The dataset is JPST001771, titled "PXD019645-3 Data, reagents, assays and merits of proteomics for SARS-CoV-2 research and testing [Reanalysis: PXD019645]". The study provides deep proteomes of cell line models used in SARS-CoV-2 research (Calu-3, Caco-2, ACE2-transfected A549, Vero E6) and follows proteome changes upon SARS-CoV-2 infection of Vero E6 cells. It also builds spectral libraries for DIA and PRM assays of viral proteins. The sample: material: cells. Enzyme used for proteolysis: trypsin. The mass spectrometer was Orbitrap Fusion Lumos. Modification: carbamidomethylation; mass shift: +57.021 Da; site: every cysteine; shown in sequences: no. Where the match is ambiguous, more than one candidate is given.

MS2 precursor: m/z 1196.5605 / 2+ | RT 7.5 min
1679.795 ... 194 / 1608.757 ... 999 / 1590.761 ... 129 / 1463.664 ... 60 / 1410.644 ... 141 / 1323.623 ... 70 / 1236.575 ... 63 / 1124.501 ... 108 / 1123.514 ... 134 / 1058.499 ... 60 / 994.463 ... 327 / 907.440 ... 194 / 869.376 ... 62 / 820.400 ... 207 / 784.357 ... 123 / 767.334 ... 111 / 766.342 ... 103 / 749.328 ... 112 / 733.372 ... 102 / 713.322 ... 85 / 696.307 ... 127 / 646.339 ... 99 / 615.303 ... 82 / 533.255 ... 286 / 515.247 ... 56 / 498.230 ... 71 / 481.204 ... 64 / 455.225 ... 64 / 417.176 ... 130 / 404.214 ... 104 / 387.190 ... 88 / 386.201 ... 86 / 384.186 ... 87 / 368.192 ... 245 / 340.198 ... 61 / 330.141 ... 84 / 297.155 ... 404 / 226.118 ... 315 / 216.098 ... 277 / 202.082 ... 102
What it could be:
  SQNSPQAAPTSSLESSSSIEQEK, probability 99%
Modified residues: none; Calculated mass: 2391.1038 Da; Mass error: +1.1 ppm; Observed mass: 2391.106 Da; Stretches of unproven order: S1-Q2, P5-A7, P9-T10, Q21-K23
Peak assignments: internal NS = 202.082, b2+ = 216.098, internal PQ = 226.118, internal PQA = 297.155, b3+ = 330.141, internal PQAA = 368.192, internal SPQA = 384.186, y3-H2O+ = 386.201, y3-NH3+ = 387.190, y3+ = 404.214, b4+ = 417.176, y4-H2O+ = 515.247, y4+ = 533.255, y5+ = 646.339, b7+ = 713.322, y6+ = 733.372, b8-H2O+ = 766.342, b8-NH3+ = 767.334, b8+ = 784.357, y7+ = 820.400, y8+ = 907.440, y9+ = 994.463, y10+ = 1123.514, y11+ = 1236.575, y12+ = 1323.623, y13+ = 1410.644, y15-H2O+ = 1590.761, y15+ = 1608.757, y16+ = 1679.795